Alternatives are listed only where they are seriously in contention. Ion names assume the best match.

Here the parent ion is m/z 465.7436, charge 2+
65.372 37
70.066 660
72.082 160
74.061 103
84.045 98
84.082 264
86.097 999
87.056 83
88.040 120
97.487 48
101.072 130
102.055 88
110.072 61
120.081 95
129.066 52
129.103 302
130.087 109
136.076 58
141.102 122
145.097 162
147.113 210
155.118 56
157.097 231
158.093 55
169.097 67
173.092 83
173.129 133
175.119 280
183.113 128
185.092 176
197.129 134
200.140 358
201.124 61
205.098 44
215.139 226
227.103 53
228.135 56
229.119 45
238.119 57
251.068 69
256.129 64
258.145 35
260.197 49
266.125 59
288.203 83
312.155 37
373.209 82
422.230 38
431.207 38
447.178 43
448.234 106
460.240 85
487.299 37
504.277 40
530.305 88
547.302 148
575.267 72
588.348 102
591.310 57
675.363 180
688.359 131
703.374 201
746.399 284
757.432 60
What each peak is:
70.066 imm P
72.082 imm V
84.045 imm Q-NH3
86.097 imm L/I
101.072 imm Q
141.102 int(PA-CO)
157.097 a_2
158.093 y_1-NH3
169.097 int(PA)
175.119 y_1
185.092 b_2
228.135 a_3
238.119 b_3-H2O
256.129 b_3
288.203 y_2
422.230 y_7 2+
431.207 y_3-NH3
448.234 y_3
547.302 y_4
675.363 y_5
746.399 y_6
Proposed peptide: SPAQVC(cam)LR
Confidence: fairly high, 90%
Modifications: carbamidomethylation on C6
Elemental formula: C38H67N13O12S
Calculated monoisotopic mass: 929.4753 Da
Error: -2.8 ppm
Cleavages seen: 7 of 7
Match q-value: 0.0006
Order not shown by the fragments: none

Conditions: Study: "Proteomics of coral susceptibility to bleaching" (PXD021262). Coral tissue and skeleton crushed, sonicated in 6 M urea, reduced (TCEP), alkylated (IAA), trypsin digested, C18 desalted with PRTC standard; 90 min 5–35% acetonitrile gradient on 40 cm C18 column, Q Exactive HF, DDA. Conditions of this sample: organism: Montipora capitata; material: coral tissue and skeletal matrix. The enzyme used for digestion was trypsin. Fragmentation used: HCD.